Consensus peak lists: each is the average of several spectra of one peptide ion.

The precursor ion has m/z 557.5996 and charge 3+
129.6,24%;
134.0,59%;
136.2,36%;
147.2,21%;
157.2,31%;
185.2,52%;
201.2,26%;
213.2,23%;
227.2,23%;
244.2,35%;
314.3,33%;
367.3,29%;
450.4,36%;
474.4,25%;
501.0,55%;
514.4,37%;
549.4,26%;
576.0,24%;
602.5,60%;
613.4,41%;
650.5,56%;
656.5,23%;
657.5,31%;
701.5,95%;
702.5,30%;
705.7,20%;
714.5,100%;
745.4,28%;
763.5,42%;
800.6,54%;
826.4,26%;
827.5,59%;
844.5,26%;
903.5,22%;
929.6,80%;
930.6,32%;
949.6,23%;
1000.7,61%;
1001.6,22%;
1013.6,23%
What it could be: {"DQYNHSVLTVM[Oxidation]GYK": "99%"}
Modifications: oxidation on M11
Elemental formula: C73H111N19O24S
Share of listed intensity explained: 33%
Bond coverage: 10 of 13
Interpreted peaks: y6 714.5; y7 827.5; y5 613.4; y4 514.4; immonium Y 136.2; b2 244.2; y3 367.3; b6 745.4; b7-H2O 826.4; b7 844.5; y10++ 576.0; b2-NH3 227.2; y9 1013.6; y1 147.2

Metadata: Species of origin: Zea mays. Which fragmentation method? HCD. The fragment scans are low resolution (about ±0.5 m/z).